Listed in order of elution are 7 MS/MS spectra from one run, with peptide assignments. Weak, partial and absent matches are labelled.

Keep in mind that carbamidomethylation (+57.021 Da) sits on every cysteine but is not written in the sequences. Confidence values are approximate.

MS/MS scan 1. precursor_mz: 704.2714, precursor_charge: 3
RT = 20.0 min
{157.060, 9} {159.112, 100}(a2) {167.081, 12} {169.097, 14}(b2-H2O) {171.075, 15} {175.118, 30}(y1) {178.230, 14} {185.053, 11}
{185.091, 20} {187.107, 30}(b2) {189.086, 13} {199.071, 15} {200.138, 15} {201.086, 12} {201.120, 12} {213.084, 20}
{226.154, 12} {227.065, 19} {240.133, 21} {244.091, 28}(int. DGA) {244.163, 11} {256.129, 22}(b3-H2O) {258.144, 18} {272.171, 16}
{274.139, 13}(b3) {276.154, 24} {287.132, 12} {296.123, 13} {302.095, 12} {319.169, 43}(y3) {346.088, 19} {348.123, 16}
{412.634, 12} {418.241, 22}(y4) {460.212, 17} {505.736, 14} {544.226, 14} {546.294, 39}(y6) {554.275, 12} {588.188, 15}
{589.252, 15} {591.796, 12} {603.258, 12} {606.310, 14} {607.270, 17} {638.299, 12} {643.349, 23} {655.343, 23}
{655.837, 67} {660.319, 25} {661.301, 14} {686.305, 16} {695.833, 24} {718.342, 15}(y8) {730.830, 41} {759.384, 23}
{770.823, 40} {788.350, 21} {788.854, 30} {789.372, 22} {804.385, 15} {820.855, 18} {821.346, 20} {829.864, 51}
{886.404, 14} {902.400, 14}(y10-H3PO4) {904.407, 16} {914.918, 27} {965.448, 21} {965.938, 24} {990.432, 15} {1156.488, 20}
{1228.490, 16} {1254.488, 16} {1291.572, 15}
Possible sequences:
1) SVSTPS(ph)EAGSQDS(ph)GDGAVGSR - 25%
2) SVSTPSEAGS(ph)QDS(ph)GDGAVGSR - 25%
3) SVST(ph)PSEAGSQDS(ph)GDGAVGSR - 15%
4) SVS(ph)TPSEAGSQDS(ph)GDGAVGSR - 5%
The peaks do not settle the modification site.
Precursor neutral mass: 2109.792 Da

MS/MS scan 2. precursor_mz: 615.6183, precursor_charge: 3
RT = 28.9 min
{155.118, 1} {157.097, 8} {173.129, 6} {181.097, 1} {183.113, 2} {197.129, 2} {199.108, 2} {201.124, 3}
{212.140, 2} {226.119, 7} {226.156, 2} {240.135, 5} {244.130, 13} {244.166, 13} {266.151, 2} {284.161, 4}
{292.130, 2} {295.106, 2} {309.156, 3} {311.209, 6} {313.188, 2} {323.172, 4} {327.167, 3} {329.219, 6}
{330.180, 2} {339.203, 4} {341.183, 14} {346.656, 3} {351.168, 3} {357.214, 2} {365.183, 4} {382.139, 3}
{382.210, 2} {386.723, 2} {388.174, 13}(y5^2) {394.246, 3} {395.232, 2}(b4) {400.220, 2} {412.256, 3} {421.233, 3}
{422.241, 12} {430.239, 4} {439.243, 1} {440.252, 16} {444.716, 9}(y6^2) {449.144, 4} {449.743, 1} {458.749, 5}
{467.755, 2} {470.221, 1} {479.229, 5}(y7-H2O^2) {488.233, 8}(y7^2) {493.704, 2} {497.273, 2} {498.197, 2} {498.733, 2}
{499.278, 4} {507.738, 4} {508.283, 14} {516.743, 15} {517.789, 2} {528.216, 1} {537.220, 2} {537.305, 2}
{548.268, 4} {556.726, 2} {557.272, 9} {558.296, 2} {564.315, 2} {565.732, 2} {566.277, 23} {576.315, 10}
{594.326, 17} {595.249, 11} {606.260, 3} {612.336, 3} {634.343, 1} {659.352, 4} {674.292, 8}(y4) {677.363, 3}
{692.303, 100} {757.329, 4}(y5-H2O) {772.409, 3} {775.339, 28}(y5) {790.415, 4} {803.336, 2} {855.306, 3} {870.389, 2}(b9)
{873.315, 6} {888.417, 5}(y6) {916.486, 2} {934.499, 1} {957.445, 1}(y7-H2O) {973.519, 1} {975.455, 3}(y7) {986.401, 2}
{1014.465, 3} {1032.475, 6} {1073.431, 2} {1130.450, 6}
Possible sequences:
1) (pyro)-QAIVGSDESSITKQY(ph)R - 90%
Elemental formula: C75H122N21O31P; Mass error: -1.2 ppm; Bond coverage: 5 of 15; Precursor neutral mass: 1843.833 Da

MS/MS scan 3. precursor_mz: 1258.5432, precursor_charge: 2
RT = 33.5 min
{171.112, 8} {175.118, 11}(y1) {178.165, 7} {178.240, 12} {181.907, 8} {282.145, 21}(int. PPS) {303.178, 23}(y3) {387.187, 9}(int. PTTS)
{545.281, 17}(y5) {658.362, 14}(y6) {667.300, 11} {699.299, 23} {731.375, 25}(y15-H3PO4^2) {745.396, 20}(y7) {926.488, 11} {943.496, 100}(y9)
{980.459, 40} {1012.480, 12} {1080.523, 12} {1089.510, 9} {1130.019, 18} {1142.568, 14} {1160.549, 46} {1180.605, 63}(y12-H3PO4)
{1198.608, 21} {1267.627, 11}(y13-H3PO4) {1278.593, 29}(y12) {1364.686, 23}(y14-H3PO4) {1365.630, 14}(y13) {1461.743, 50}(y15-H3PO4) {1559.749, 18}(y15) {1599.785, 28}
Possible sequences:
1) AAPTTSSSSS(ph)PPSPAS(ph)PTSLNQGAR - 35%
2) AAPTTS(ph)SSSSPPSPAS(ph)PTSLNQGAR - 10%
3) AAPTTSS(ph)SSSPPSPAS(ph)PTSLNQGAR - 10%
4) AAPTTSSS(ph)SSPPSPAS(ph)PTSLNQGAR - 10%
The peaks do not settle the modification site.
Precursor neutral mass: 2515.072 Da

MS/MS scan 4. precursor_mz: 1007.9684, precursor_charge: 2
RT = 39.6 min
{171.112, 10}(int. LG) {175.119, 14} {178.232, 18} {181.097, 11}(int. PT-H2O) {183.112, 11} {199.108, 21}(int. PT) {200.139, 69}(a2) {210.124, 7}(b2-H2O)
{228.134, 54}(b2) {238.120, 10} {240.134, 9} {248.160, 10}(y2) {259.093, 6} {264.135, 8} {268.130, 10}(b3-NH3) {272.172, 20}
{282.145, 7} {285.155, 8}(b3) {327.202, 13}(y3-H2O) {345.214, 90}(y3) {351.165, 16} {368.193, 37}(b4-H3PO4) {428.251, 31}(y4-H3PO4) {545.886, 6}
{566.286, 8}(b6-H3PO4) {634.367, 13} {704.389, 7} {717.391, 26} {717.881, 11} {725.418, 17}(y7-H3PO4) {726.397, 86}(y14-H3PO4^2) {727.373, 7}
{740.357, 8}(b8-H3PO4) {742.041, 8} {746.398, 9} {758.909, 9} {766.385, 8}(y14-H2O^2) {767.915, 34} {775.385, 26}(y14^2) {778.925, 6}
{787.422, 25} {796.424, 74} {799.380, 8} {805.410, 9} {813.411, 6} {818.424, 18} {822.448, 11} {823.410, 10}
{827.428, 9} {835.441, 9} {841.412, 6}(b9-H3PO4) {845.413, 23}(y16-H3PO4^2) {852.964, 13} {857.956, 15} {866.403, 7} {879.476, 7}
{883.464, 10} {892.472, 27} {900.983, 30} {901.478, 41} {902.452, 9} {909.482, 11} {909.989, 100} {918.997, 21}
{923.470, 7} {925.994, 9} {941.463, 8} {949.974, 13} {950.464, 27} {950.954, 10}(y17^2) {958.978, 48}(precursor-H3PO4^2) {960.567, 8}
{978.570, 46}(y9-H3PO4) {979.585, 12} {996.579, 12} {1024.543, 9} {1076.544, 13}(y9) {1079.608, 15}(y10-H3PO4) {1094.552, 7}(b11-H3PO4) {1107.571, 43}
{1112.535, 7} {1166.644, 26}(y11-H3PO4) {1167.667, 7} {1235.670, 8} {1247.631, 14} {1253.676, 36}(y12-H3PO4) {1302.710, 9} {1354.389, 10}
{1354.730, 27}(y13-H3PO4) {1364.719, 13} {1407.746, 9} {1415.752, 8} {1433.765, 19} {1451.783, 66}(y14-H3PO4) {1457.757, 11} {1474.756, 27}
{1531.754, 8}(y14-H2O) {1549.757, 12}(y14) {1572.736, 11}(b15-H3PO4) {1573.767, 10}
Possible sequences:
1) NLGT(ph)PTSSTPRPSIT(ph)PTK - 95%
Elemental formula: C79H137N23O34P2; Mass error: +2.4 ppm; Bond coverage: 7 of 17; Precursor neutral mass: 2013.922 Da

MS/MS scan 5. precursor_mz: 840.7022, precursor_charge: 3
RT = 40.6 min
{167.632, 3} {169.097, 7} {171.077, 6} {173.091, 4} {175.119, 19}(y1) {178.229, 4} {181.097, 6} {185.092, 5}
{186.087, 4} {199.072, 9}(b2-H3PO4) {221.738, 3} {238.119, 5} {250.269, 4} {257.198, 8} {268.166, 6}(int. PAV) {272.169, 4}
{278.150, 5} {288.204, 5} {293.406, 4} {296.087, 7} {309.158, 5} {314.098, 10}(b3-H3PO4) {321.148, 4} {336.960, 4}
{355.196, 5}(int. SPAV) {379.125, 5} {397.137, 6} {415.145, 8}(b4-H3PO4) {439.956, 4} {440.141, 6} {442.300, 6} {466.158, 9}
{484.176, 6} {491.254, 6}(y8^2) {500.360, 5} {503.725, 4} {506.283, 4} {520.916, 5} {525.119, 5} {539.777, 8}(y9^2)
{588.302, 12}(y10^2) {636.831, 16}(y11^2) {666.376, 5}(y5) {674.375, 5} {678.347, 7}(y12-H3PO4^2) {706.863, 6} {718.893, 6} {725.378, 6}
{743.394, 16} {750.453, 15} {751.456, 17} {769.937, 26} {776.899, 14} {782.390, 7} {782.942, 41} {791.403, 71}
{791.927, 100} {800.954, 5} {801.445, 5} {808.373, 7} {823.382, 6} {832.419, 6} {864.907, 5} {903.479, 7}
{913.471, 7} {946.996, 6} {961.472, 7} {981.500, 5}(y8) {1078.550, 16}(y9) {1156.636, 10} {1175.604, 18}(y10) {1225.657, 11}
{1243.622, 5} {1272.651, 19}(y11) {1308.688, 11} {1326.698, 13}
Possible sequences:
1) (ac)-S(ph)SDTSPAVVTT(ph)PPPPSMPHKER - 25%
2) (ac)-SS(ph)DTSPAVVTT(ph)PPPPSMPHKER - 15%
3) (ac)-SSDTS(ph)PAVVTT(ph)PPPPSMPHKER - 10%
4) (ac)-S(ph)SDTS(ph)PAVVTTPPPPSMPHKER - 10%
The peaks do not settle the modification site.
Precursor neutral mass: 2519.085 Da

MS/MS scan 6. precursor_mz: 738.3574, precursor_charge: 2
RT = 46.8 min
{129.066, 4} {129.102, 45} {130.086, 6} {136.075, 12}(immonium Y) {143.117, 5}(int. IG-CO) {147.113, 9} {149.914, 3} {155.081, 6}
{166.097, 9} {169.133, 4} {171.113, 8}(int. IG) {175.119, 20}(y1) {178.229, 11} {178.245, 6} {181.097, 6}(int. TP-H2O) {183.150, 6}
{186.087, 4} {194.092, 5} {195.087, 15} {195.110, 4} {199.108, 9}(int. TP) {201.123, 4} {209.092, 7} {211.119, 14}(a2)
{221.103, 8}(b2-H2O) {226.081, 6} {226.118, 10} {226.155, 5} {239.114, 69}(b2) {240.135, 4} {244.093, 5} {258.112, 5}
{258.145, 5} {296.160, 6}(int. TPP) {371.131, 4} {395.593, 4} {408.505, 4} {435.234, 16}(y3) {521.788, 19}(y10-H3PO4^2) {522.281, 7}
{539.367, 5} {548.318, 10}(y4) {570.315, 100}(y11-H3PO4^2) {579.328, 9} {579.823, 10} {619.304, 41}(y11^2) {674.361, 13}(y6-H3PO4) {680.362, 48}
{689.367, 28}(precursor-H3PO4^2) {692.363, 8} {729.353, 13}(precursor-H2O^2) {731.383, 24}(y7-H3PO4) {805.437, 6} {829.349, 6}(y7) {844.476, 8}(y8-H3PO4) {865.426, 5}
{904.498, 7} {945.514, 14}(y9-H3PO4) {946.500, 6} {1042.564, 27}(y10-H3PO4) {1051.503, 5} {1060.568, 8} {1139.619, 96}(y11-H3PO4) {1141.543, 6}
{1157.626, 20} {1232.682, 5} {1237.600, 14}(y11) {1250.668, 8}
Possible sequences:
1) HTPPTIGGS(ph)LPYR - 99%
Elemental formula: C63H99N18O21P; Mass error: +2.2 ppm; Bond coverage: 5 of 12; Precursor neutral mass: 1474.700 Da

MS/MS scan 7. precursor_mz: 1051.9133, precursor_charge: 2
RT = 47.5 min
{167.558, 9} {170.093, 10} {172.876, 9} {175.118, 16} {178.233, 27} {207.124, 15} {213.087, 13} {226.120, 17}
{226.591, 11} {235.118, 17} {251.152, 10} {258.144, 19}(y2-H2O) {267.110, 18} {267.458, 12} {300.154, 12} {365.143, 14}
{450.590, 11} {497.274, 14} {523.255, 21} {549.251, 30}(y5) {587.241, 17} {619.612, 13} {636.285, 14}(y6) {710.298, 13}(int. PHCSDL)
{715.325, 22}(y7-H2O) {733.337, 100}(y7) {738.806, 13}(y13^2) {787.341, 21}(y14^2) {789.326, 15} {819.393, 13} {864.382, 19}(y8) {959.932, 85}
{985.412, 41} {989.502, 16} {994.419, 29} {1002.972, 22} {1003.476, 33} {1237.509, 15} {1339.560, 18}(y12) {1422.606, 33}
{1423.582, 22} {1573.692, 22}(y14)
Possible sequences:
1) QS(ph)SFPHCSDLMPSGSEEK - 55%
2) QSS(ph)FPHCSDLMPSGSEEK - 35%
The peaks do not settle the modification site.
Precursor neutral mass: 2101.812 Da

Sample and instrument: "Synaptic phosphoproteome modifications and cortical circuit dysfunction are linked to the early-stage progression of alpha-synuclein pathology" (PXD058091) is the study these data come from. The analysed material came from Mus musculus. Conditions of this sample: strain: C57; material: sensorimotor cortex homogenate; treatment: monomeric alpha-synuclein (control); time: 3 months post-injection; extract: phosphopeptide enrichment (PolyMAC). Peptides were generated by digestion with trypsin. MS2 spectra: HCD, acquired on Orbitrap Fusion Lumos.